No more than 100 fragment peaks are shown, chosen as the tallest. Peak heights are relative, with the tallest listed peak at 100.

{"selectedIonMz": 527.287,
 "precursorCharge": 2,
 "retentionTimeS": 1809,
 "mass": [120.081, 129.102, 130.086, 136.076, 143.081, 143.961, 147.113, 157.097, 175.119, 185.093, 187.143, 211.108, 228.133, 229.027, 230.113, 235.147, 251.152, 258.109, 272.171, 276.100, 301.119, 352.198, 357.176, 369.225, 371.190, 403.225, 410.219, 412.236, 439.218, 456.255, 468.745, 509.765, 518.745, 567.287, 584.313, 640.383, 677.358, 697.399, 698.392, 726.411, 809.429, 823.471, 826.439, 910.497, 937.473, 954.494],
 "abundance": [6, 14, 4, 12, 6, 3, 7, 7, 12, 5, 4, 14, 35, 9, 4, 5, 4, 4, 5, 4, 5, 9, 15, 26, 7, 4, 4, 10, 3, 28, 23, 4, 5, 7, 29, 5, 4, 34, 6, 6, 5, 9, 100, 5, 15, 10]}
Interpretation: VQELQSPPR, 0.99
Elemental formula: C45H76N14O15
Calculated monoisotopic mass: 1052.5615 Da
Observed mass: 1052.559 Da
Fragment matches: y7 (826.439); b2 (228.133); y6 (697.399); y5 (584.313); y4 (456.255); y3 (369.225); y8-H2O^2 (468.745); b3 (357.176); y8-NH3 (937.473); b2-NH3 (211.108); y1 (175.119); y8 (954.494); y3-NH3 (352.198); y5-NH3 (567.287); internal SP-CO (157.097); internal QEL (371.190); y2 (272.171); internal SP (185.093); internal QE-CO (230.113); internal QE (258.109)

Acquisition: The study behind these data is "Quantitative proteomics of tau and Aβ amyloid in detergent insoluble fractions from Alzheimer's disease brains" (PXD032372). The sample was sourced from Homo sapiens. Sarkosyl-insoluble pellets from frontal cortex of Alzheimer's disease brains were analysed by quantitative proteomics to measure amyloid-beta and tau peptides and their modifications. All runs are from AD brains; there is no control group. Recorded for this sample: material: frontal cortex; clinical group: Alzheimer's disease. Protease for the digest: trypsin. The mass spectrometer used was Orbitrap Eclipse, with HCD as the fragmentation method.